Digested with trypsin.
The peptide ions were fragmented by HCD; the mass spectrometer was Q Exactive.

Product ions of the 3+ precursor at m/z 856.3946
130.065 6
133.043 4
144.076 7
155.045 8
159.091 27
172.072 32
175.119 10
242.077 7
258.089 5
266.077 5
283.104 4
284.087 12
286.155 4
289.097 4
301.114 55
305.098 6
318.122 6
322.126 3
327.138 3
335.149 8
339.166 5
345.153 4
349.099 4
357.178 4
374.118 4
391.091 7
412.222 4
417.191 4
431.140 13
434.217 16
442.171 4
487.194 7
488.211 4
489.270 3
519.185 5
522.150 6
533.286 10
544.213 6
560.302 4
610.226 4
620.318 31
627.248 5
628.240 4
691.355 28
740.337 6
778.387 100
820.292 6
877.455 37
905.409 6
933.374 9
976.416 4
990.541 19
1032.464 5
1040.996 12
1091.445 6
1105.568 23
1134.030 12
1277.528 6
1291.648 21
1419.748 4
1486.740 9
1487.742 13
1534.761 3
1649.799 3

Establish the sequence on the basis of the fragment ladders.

The precursor appears at m/z 856.3946 with charge 3+; its neutral mass is 2566.162 Da.

Beginning at water plus a proton (19.018), read the y ions from the C-terminus:
y1 175.119: +156.101 = R
y2 335.149: +160.030 = C(+57.02)
y3 434.217: +99.068 = V
y4 533.286: +99.069 = V
y5 620.318: +87.032 = S
y6 691.355: +71.037 = A
y7 778.387: +87.032 = S
y8 877.455: +99.068 = V
y9 990.541: +113.086 = L/I
y10 1105.568: +115.027 = D
y11 1291.648: +186.080 = W
y12 1419.748: +128.100 = K
y13 1534.761: +115.013 = D
y14 1649.799: +115.038 = D
Gap between the last y ion and the whole peptide (MH+): 917.37 = an unresolved gap

We read the b series from the N-terminus, starting from a proton (1.007):
b2 172.072: +171.065 = possibly G + N
b3 301.114: +129.042 = E
b4 487.194: +186.080 = W
b5 544.213: +57.019 = G

Across the two ladders, b 544.213 to the complement of y 1649.799: 374.16 = an unresolved gap

Result: {171.065}EWG{374.16}DDKWDLVSASVVC[+57.0215]R, incomplete where a mass is shown. L is written for L/I.

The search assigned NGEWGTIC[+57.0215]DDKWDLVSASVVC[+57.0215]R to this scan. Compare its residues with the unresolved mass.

171.065 = NG (calculated 171.064)
374.16 = TIC[+57.0215] (calculated 374.162)
Whole peptide: calculated 2566.158 Da, measured 2566.162.

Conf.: confident, 99%
Fragment ions:
  175.119 y1
  335.149 y2
  434.217 y3
  533.286 y4
  620.318 y5
  691.355 y6
  778.387 y7
  877.455 y8
  990.541 y9
  1105.568 y10
  1291.648 y11
  1419.748 y12
  1534.761 y13
  1649.799 y14
  905.409 y15 2+
  1040.996 y18 2+
  1134.030 y19 2+
  172.072 b2
  301.114 b3
  487.194 b4
  544.213 b5
  318.122 y2-NH3
  417.191 y3-NH3
  155.045 b2-NH3
  283.104 b3-H2O
  284.087 b3-NH3
  627.248 b6-H2O
  628.240 b6-NH3
  740.337 b7-H2O
  144.076 a2
  345.153 internal WGT
  391.091 internal C[+57.0215]DD
  519.185 internal C[+57.0215]DDK
  133.043 Imm-C(cam)
  159.091 Imm-W